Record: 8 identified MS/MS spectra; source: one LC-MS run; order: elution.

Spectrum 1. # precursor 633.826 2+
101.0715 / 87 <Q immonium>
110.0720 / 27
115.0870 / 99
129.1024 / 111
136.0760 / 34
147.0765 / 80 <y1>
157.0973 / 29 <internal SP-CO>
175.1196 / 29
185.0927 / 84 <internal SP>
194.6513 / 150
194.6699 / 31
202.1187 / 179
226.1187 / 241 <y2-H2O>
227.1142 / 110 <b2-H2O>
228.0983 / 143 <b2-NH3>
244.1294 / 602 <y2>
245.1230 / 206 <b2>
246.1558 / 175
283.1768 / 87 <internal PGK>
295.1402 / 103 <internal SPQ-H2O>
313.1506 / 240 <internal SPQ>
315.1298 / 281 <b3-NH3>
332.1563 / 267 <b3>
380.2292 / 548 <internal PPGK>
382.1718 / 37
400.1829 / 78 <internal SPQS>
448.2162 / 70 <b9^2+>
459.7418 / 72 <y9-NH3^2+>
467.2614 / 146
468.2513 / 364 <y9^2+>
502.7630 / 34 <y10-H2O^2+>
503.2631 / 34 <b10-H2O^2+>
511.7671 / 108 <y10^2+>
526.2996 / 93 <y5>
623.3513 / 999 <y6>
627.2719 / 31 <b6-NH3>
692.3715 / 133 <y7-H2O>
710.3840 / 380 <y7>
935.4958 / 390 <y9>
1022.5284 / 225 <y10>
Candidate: SR[Deamidated]SPQSPPGKPQ, near certain, 99%
Modified residues: citrullination on R2; Chemical formula: C53H87N17O19; From protein: Basic salivary proline-rich protein 1 (PRB1, P04280); Precursor neutral mass: 1265.637 Da; Order not fixed by the main ion series: S1-R2, P4-Q5, P8-G9

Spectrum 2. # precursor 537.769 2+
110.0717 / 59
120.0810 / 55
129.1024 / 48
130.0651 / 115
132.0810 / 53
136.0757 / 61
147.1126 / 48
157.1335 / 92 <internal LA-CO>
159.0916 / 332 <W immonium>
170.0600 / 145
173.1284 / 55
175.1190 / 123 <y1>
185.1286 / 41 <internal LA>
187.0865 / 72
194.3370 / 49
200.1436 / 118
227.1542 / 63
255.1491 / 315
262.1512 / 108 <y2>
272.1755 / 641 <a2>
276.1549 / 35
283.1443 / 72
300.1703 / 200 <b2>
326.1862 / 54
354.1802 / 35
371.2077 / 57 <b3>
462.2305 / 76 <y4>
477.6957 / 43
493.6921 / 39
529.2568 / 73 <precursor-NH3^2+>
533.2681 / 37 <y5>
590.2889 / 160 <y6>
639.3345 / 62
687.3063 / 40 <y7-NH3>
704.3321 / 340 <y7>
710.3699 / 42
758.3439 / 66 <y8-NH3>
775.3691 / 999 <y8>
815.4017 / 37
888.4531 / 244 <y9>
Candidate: WLANGAAESR, near certain, 99%
Modified residues: none; Chemical formula: C46H71N15O15; From protein: Ribonuclease T2 (RNASET2, O00584); Precursor neutral mass: 1073.523 Da; Order not fixed by the main ion series: A7-E8

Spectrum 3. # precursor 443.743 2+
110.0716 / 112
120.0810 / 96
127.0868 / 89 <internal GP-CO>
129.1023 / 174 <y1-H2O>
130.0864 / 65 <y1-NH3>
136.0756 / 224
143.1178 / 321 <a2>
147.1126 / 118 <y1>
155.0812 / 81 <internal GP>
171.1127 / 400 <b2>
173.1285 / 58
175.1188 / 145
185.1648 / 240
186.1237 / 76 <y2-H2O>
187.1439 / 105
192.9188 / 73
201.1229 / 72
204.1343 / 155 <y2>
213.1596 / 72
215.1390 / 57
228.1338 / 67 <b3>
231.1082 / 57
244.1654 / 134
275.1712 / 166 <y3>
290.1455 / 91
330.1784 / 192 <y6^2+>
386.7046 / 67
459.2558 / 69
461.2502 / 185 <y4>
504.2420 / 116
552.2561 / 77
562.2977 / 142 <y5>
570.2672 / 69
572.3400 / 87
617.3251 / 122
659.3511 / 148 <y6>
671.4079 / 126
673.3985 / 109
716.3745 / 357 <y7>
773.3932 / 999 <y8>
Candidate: LGGPTWAGK, near certain, 99%
Modified residues: none; Chemical formula: C41H63N11O11; From protein: Pancreatic adenocarcinoma up-regulated factor (ZG16B, Q96DA0); Precursor neutral mass: 885.471 Da; Order not fixed by the main ion series: none

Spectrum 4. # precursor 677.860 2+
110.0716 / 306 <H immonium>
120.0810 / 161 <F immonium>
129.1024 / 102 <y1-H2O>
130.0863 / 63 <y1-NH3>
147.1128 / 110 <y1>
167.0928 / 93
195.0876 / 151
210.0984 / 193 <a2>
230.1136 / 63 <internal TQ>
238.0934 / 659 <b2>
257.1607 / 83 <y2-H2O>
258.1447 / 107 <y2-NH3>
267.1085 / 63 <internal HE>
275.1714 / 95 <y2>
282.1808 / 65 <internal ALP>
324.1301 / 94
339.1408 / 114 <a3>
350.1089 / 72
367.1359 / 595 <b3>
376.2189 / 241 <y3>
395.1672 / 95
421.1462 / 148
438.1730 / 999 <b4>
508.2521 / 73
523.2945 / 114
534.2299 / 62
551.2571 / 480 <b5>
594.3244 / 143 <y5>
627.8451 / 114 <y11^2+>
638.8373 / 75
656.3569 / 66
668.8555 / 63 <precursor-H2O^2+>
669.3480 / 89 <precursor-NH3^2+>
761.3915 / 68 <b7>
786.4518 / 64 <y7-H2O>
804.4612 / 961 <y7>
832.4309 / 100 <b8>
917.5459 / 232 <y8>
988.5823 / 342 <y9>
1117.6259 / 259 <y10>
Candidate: [Carbamyl]-GHEALPLAFTQK, near certain, 99%
Modified residues: carbamylation on the N-terminus; Chemical formula: C61H95N17O18; Precursor neutral mass: 1353.705 Da; Order not fixed by the main ion series: P6-L7

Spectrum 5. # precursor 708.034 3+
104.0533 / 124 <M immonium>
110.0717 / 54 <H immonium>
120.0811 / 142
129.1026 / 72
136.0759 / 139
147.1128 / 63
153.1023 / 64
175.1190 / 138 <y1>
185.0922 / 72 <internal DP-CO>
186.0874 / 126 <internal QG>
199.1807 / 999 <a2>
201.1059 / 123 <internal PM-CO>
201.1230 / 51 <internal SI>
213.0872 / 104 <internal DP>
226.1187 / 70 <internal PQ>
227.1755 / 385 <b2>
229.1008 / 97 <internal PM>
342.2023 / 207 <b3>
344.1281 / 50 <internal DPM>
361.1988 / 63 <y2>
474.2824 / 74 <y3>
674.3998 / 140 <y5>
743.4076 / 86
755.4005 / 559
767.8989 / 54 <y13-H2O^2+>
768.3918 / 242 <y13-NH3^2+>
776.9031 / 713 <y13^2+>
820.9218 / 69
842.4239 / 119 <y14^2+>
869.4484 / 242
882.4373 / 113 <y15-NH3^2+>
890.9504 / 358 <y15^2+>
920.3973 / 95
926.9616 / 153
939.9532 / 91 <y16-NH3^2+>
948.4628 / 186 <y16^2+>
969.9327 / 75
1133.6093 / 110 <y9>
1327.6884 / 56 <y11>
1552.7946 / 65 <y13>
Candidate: LIDPMPQGHSSQ[Deamidated]RSIIWR, near certain, 98%
Modified residues: deamidation on Q12; Chemical formula: C93H148N28O27S; From protein: Alpha-2-macroglobulin-like protein 1 (A2ML1, A8K2U0); Precursor neutral mass: 2121.080 Da; Order not fixed by the main ion series: P6-Q7, G8-H9, S10-R13, S14-I15

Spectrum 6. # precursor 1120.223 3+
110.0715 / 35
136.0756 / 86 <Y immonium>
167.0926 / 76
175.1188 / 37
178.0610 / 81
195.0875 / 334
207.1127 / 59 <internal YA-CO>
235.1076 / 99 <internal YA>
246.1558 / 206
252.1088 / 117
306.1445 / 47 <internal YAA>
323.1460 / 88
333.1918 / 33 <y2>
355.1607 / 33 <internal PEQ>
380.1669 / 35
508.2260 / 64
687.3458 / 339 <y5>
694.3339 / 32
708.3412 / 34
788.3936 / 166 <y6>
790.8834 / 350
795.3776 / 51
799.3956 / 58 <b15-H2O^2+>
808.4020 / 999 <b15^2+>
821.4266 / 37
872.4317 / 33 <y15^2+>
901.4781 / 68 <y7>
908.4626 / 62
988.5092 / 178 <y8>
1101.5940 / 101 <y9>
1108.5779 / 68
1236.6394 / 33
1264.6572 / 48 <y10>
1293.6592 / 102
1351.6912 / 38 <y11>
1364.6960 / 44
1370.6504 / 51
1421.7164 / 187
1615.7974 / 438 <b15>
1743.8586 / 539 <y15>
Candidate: [Acetyl]-TGVETTTPSKQSNNKYAASSYLSLTPEQWK, very likely, 90%
Modified residues: acetylation on the N-terminus; Chemical formula: C147H228N38O52; From protein: Immunoglobulin lambda constant 6 (IGLC6, P0CF74); Precursor neutral mass: 3357.647 Da; Order not fixed by the main ion series: T1-K15, Y16-S19, P26-Q28, W29-K30

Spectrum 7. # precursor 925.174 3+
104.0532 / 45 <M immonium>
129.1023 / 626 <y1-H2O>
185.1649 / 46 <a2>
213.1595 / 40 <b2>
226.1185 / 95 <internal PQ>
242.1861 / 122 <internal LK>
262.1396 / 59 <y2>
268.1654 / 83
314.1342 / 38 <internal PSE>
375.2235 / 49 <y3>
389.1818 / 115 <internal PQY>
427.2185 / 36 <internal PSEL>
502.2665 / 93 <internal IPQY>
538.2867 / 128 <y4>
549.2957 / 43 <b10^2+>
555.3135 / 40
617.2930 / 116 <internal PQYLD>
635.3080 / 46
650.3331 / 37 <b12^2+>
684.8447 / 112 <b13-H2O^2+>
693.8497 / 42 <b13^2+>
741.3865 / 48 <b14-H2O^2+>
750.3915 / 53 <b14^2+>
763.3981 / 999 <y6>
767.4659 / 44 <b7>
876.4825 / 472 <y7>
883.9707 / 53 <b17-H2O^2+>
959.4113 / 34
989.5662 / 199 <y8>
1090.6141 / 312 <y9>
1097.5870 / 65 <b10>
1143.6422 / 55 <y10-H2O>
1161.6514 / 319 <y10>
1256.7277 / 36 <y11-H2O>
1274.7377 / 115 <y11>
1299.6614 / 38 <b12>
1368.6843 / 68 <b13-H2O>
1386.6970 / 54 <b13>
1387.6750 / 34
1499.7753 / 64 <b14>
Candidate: VLKPSELSENMASLLATIIPQYLDK, near certain, 99%
Modified residues: none; Chemical formula: C125H209N29O39S; From protein: Aldehyde dehydrogenase, dimeric NADP-preferring (ALDH3A1, P30838); Precursor neutral mass: 2772.500 Da; Order not fixed by the main ion series: V1-L2, K3-L7, S8-N10, M11-A12, P20-Q21, D24-K25

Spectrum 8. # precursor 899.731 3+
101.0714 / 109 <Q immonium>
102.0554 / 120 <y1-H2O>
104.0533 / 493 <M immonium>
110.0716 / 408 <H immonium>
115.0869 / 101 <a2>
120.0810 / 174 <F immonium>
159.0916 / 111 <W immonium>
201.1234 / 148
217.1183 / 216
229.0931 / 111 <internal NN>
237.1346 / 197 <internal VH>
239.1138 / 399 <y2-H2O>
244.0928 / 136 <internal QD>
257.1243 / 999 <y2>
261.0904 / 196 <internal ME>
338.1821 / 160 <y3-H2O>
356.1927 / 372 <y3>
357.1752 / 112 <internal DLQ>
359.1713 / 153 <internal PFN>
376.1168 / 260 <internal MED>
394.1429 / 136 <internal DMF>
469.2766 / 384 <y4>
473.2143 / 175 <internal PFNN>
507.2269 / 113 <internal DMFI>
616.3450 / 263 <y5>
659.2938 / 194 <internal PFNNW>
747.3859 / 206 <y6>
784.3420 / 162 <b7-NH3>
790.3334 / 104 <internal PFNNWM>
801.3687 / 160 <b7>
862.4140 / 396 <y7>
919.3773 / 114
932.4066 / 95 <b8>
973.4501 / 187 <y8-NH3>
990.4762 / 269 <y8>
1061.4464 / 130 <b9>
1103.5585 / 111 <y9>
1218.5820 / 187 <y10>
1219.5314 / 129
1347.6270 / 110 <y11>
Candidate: AAPFNNWMESAMEDLQDMFIVHT, near certain, 99%
Modified residues: none; Chemical formula: C119H173N29O37S3; From protein: Alpha-actinin-4 (ACTN4, O43707); Precursor neutral mass: 2696.171 Da; Order not fixed by the main ion series: A1-W7, S10-M12, H22-T23

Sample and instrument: The sample originates from Homo sapiens. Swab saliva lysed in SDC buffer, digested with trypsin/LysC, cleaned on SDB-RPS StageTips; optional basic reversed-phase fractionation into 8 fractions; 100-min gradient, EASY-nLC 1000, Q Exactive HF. Experimental condition: material: saliva; clinical group: healthy; fraction: 5. The technique used to fragment the peptides was HCD.